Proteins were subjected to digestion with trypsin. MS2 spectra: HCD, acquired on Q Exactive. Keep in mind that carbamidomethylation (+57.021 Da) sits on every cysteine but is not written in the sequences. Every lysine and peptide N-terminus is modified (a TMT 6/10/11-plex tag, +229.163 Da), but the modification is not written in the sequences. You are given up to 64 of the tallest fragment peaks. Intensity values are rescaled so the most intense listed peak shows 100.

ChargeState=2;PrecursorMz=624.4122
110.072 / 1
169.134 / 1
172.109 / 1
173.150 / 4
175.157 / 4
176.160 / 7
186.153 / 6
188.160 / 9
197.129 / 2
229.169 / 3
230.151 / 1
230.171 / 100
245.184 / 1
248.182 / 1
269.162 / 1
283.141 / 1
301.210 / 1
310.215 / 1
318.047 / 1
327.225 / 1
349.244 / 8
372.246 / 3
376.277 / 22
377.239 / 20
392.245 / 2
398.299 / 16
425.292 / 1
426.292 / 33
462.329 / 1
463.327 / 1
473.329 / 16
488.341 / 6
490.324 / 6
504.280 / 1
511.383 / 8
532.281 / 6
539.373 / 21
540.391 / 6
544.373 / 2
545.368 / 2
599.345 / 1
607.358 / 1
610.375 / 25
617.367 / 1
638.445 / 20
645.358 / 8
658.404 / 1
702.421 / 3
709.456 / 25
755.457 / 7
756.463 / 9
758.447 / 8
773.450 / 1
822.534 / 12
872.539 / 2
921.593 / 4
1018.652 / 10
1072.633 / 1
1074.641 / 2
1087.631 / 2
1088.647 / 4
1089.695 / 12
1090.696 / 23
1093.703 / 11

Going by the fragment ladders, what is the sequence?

Precursor: m/z 624.4122; charge: 2+; neutral mass: 1246.810 Da.

In the y series, reading runs from the C-terminus and begins at water plus a proton (19.018):
y1 376.277: +357.259 = K(+229.16)
y3 610.375: +234.098 = possibly A + Y, or F + S, or H + P
y4 709.456: +99.081 = V
y5 822.534: +113.078 = L/I
y6 921.593: +99.059 = V
Step from the last y ion to MH+: 326.22 = P with the terminal +229.16

Reading from the N-terminal end, the b series starts at a proton (1.007):
b1 327.225: +326.218 = P with the terminal +229.16
b2 426.292: +99.067 = V
b3 539.373: +113.081 = L/I
b4 638.445: +99.072 = V
b6 872.539: +234.094 = possibly A + Y, or F + S, or H + P
Mass difference, last b ion to MH+ minus H2O: 357.27 = K(+229.16)

Putting the steps together: PVLV<234.094>K. This is not a full sequence. Any L could be I.

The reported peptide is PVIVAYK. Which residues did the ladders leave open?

234.094: AY, 234.100 by calculation
Whole peptide: calculated 1246.805 Da, measured 1246.810.

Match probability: 0.90
Marked peaks:
230.17  cleaved tag
327.23  b1
376.28  y1
398.30  a2
426.29  b2
511.38  a3
539.37  b3
610.38  y3
638.45  b4
709.46  y4
822.53  y5
872.54  b6
921.59  y6